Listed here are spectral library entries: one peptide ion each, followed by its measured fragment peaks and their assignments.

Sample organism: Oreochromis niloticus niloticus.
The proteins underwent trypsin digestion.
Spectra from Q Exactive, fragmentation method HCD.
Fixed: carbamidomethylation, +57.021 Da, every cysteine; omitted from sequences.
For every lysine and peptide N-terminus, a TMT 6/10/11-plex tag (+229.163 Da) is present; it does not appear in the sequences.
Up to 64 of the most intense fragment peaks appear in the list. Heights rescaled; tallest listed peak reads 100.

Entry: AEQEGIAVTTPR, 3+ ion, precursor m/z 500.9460
<p m="101.072" h="13"/> Imm-Q
<p m="102.056" h="49"/> Imm-E
<p m="110.072" h="55"/>
<p m="112.088" h="9"/> Imm-R-NH3
<p m="120.081" h="5"/>
<p m="136.076" h="24"/>
<p m="143.118" h="39"/> int(GI-CO)
<p m="155.082" h="25"/>
<p m="158.093" h="9"/> y1-NH3
<p m="159.092" h="11"/>
<p m="169.098" h="7"/>
<p m="171.113" h="17"/> int(GI)
<p m="171.149" h="9"/>
<p m="175.119" h="35"/> y1
<p m="185.092" h="9"/>
<p m="185.165" h="8"/>
<p m="199.145" h="29"/>
<p m="213.087" h="10"/>
<p m="213.160" h="16"/>
<p m="230.114" h="8"/>
<p m="230.171" h="69"/> intact tag
<p m="241.083" h="8"/>
<p m="248.181" h="9"/>
<p m="255.146" h="42"/> y2-NH3
<p m="272.173" h="27"/> y2
<p m="273.213" h="4"/> a1
<p m="279.658" h="7"/>
<p m="301.208" h="18"/> b1
<p m="306.145" h="11"/>
<p m="312.229" h="19"/>
<p m="312.688" h="8"/>
<p m="344.180" h="13"/>
<p m="345.198" h="11"/>
<p m="350.135" h="22"/>
<p m="373.219" h="10"/> y3
<p m="376.277" h="51"/>
<p m="390.201" h="8"/>
<p m="401.237" h="14"/>
<p m="402.256" h="7"/> a2
<p m="430.250" h="31"/> b2
<p m="447.278" h="14"/>
<p m="472.309" h="12"/>
<p m="474.269" h="53"/> y4
<p m="482.258" h="10"/>
<p m="488.318" h="9"/>
<p m="505.320" h="8"/>
<p m="539.279" h="50"/>
<p m="543.328" h="5"/>
<p m="550.338" h="5"/>
<p m="558.311" h="37"/> b3
<p m="561.357" h="7"/>
<p m="573.338" h="37"/> y5
<p m="602.374" h="5"/>
<p m="624.367" h="21"/>
<p m="644.374" h="66"/> y6
<p m="652.362" h="16"/>
<p m="672.428" h="4"/>
<p m="687.353" h="26"/> b4
<p m="726.377" h="8"/>
<p m="743.372" h="7"/>
<p m="744.375" h="100"/> b5
<p m="814.478" h="11"/> y8
<p m="829.462" h="7"/> a6
<p m="857.459" h="15"/> b6
Probability: 0.99

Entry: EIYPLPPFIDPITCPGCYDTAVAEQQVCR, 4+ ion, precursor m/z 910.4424
<p m="101.071" h="11"/> Imm-Q
<p m="101.222" h="25"/>
<p m="101.278" h="18"/>
<p m="110.071" h="17"/>
<p m="120.081" h="45"/> Imm-F
<p m="133.043" h="25"/> Imm-C(cam)
<p m="136.076" h="55"/> Imm-Y
<p m="155.081" h="10"/>
<p m="175.119" h="60"/> y1
<p m="183.149" h="21"/>
<p m="211.144" h="15"/>
<p m="212.103" h="26"/>
<p m="217.133" h="13"/>
<p m="230.170" h="87"/> intact tag
<p m="245.128" h="12"/>
<p m="248.180" h="22"/>
<p m="315.112" h="19"/> int(CPG)
<p m="325.186" h="12"/>
<p m="331.217" h="22"/> a1
<p m="335.149" h="16"/> y2
<p m="342.181" h="22"/> int(PPF)
<p m="344.213" h="42"/>
<p m="345.197" h="43"/>
<p m="359.212" h="29"/> b1
<p m="376.275" h="32"/>
<p m="423.234" h="65"/>
<p m="429.302" h="20"/>
<p m="444.302" h="30"/> a2
<p m="455.265" h="13"/> int(LPPF)
<p m="457.297" h="49"/>
<p m="472.296" h="42"/> b2
<p m="556.365" h="56"/>
<p m="562.277" h="11"/> y4
<p m="570.292" h="49"/> int(PPFID)
<p m="593.202" h="15"/> int(PGCYD)
<p m="635.360" h="81"/> b3
<p m="651.346" h="49"/>
<p m="669.449" h="21"/>
<p m="690.334" h="18"/> y5
<p m="732.411" h="21"/> b4
<p m="784.476" h="57"/>
<p m="817.503" h="23"/> a5
<p m="819.378" h="17"/> y6
<p m="845.497" h="100"/> b5
<p m="890.413" h="43"/> y7
<p m="897.558" h="14"/>
<p m="901.995" h="17"/>
<p m="989.482" h="21"/> y8
<p m="1037.525" h="37"/>
<p m="1060.521" h="11"/> y9
<p m="1114.599" h="10"/>
<p m="1152.551" h="16"/>
<p m="1161.566" h="14"/> y10
<p m="1170.658" h="24"/>
<p m="1182.700" h="13"/>
<p m="1265.635" h="27"/>
<p m="1295.786" h="13"/>
<p m="1364.709" h="14"/>
<p m="1398.766" h="14"/>
<p m="1475.800" h="11"/>
<p m="1476.804" h="14"/>
<p m="1477.797" h="18"/>
<p m="1663.859" h="15"/>
<p m="1664.865" h="20"/>
Probability: 0.99

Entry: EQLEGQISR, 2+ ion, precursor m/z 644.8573
<p m="101.071" h="7"/> Imm-Q
<p m="102.055" h="5"/> Imm-E
<p m="110.072" h="4"/>
<p m="112.087" h="13"/> Imm-R-NH3
<p m="115.087" h="8"/>
<p m="116.071" h="7"/>
<p m="136.076" h="18"/>
<p m="158.093" h="15"/> y1-NH3
<p m="173.150" h="3"/>
<p m="175.119" h="51"/> y1
<p m="175.156" h="3"/>
<p m="186.088" h="7"/>
<p m="186.154" h="3"/>
<p m="188.160" h="4"/>
<p m="213.087" h="5"/>
<p m="230.170" h="33"/> intact tag
<p m="245.125" h="13"/> y2-NH3
<p m="248.181" h="6"/>
<p m="257.161" h="4"/>
<p m="262.151" h="5"/> y2
<p m="278.692" h="7"/>
<p m="331.218" h="9"/> a1
<p m="348.740" h="21"/>
<p m="358.208" h="4"/> y3-NH3
<p m="359.213" h="17"/> b1
<p m="365.203" h="3"/>
<p m="376.275" h="4"/>
<p m="384.732" h="100"/>
<p m="400.276" h="7"/>
<p m="459.278" h="4"/> a2
<p m="487.272" h="16"/> b2
<p m="494.273" h="26"/>
<p m="539.351" h="12"/>
<p m="560.316" h="21"/> y5
<p m="572.363" h="4"/> a3
<p m="600.357" h="11"/> b3
<p m="610.335" h="4"/>
<p m="612.335" h="5"/>
<p m="613.343" h="8"/>
<p m="633.325" h="4"/>
<p m="635.851" h="8"/> parent-H2O^2
<p m="636.350" h="8"/> parent-NH3^2
<p m="666.322" h="13"/>
<p m="689.358" h="5"/> y6
<p m="719.350" h="4"/>
<p m="719.852" h="4"/>
<p m="729.400" h="16"/> b4
<p m="747.861" h="5"/>
<p m="751.430" h="6"/>
<p m="768.459" h="7"/>
<p m="786.420" h="7"/> b5
<p m="802.444" h="6"/> y7
<p m="803.447" h="6"/>
<p m="886.487" h="6"/> a6
<p m="914.479" h="20"/> b6
<p m="930.502" h="9"/> y8
<p m="1027.563" h="5"/> b7
<p m="1059.542" h="6"/>
<p m="1114.581" h="4"/>
<p m="1116.562" h="3"/>
<p m="1130.581" h="13"/>
<p m="1131.581" h="24"/>
<p m="1133.589" h="26"/>
<p m="1163.509" h="23"/>
Probability: 0.99